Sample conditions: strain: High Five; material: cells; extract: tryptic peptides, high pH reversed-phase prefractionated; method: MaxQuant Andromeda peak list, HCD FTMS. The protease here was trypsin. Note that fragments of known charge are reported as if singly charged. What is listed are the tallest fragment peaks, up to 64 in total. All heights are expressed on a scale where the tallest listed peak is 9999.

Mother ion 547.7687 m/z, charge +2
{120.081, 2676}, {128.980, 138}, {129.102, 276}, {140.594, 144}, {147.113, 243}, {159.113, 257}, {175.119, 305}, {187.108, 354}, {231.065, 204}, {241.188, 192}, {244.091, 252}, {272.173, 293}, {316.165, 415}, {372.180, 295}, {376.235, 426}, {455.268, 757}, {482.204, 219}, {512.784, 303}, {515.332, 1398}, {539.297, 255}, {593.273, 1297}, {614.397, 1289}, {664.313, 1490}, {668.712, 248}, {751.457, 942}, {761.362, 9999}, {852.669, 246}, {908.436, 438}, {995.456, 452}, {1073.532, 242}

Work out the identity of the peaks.
147.113: y1 +K
593.273: y5
664.313: y6 +A
761.362: y7 +P
908.436: y8 +F
995.456: y9 +S
187.108: b2 +VS
129.102: y1-H2O
372.180: y7-H2O^2
316.165: b3-H2O
159.113: a2
120.081: Imm-F

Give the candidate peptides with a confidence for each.
1. VSFPATGC(cam)QK, probability 99%

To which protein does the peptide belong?
Small ribosomal subunit protein eS6 (RpS6, Q95V32, Spodoptera frugiperda), residues 5 to 14; it is shared, with other genes numbering 2.

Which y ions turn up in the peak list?
y1, y5, y6, y7, y8 and y9.

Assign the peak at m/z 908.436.
m/z 908.436 is identified as y8, representing the last 8 residues (FPATGCQK), charge 1+.

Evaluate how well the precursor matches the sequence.
The m/z calculates to 547.7686, so the error is +0.2 ppm.